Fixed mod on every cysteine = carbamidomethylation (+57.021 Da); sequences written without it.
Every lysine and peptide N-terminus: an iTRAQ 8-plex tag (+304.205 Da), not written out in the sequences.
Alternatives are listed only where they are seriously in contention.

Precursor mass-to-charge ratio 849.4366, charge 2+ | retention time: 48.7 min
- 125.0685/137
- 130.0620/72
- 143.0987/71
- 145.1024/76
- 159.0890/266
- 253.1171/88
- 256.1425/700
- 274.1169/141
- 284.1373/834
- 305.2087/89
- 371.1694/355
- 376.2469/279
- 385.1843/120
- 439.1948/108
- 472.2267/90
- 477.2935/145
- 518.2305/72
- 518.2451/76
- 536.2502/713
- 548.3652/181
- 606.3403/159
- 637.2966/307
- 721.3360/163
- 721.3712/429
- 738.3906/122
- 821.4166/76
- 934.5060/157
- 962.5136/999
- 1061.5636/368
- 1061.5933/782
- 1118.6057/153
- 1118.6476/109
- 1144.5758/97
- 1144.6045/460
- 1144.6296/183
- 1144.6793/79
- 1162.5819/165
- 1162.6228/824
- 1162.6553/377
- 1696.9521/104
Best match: ATEDQLVTPWSF
Estimated confidence: 0.99
Explained intensity: 70%
Organism: Arachis hypogaea
Cleavage: one end was not made by the enzyme
Annotated peaks:
y2: 253.1171
y3: 439.1948
y4: 536.2502
y5: 637.2966
b1: 376.2469
b2: 477.2935
b3: 606.3403
b4: 721.3712
b6: 962.5136
b7: 1061.5636
b8: 1162.6228
y4-H2O: 518.2451
b8-H2O: 1144.6045
a6: 934.5060
internal PW-CO: 256.1425
internal WS: 274.1169
internal PW: 284.1373
internal PWS: 371.1694
internal TPW: 385.1843
imm W: 159.0890

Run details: The sample analysed here came from Arachis hypogaea. Sample details: run type: fraction series; material: shell; extract: high-pH reversed-phase peptide fraction; itraq channels: mixed treatment conditions. Digestion enzyme: trypsin. Recorded on TripleTOF 5600.